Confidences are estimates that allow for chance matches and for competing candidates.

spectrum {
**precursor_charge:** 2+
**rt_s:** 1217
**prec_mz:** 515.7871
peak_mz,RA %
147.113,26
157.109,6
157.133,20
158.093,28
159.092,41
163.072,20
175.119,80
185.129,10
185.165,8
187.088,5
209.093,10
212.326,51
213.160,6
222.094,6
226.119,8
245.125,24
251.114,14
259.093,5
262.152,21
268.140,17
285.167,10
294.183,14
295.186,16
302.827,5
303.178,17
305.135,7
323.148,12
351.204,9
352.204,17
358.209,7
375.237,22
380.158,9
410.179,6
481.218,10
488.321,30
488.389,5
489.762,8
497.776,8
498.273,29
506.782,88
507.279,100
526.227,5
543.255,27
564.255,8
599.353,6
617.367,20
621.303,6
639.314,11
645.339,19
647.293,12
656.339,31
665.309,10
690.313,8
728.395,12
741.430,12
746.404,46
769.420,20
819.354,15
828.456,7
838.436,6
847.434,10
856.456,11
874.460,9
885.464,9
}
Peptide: QREELLSR (confidence 99%)
Modified residues: none
Molecular formula: C42H75N15O15
Bond coverage: 6 of 7
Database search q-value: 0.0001
Protein's organism: Homo sapiens
Peaks accounted for: precursor-NH3++ = 507.279, precursor-H2O++ = 506.782, y1 = 175.119, y6 = 746.404, b5 = 656.339, y4 = 488.321, y1-NH3 = 158.093, b4 = 543.255, y2-NH3 = 245.125, y3 = 375.237, y2 = 262.152, y5 = 617.367, b6 = 769.420, b2-NH3 = 268.140, y6-H2O = 728.395, a6 = 741.430, b7 = 856.456, b5-NH3 = 639.314, b2 = 285.167, a7 = 828.456, y3-NH3 = 358.209, y1-H2O = 157.109, b7-H2O = 838.436, y5-H2O = 599.353, b4-NH3 = 526.227, int(EE) = 259.093

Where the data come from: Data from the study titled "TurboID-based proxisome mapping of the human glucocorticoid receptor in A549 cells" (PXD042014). Sample from Homo sapiens. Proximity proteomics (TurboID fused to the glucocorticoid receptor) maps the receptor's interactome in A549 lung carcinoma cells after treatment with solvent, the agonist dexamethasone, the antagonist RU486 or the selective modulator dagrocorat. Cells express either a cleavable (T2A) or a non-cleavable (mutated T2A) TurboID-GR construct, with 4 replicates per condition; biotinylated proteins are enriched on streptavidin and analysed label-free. Recorded for this sample: strain: A549; material: cells; extract: streptavidin pull-down of biotinylated proteins. The protease used was trypsin. Data were collected with HCD fragmentation on Q Exactive HF.